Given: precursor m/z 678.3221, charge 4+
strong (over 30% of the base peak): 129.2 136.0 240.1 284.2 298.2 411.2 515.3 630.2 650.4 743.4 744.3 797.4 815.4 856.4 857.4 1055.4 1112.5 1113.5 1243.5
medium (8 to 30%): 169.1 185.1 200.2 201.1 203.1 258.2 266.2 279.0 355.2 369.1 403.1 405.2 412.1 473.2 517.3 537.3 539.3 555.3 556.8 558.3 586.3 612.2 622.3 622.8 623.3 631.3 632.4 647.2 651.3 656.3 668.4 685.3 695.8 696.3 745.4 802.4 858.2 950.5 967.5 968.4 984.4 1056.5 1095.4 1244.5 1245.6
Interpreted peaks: y1-H2O 129.2, imm. Y 136.0, b2-H2O 240.1, b2 or y4^2 258.2, y2-H2O 266.2, y2 284.2, y3 or b3 355.2, y4 515.3, b5-H2O 537.3, b5 555.3, y10^2 556.8, y5-H2O 612.2, y11^2 622.3, y5 630.2, y5 13C 631.3, b6 668.4, y12^2 695.8, y6 743.4, y6 13C 744.3, b7-H2O 797.4, b7 815.4, y7 856.4, a8 950.5, y8 984.4, y9 1055.4, y9 13C 1056.5, y10 1112.5, y10 13C 1113.5, y11 1243.5, y11 13C 1244.5
Likeliest peptide: EKPAELFYDNLM[Oxidation]MGAQLIDC[Carbamidomethyl]AHK
Probability correct: 0.95
Formula: C118H184N30O37S3
Calculated monoisotopic mass: 2709.2601 Da
Error: -0.3 ppm
Share of listed intensity explained: 60%
Source protein: GDP-L-fucose synthase (fcl, Q118X7)
Position in protein: 79-101
Species: Trichodesmium erythraeum
Neutral mass: 2709.259 Da

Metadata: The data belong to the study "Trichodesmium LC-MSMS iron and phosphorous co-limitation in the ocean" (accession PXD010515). Taxon: Trichodesmium erythraeum IMS101. Recorded for this sample: strain: IMS101. Proteolysis was carried out with trypsin. Recorded on Orbitrap Fusion. Expect fragment mass errors of up to 0.5 m/z.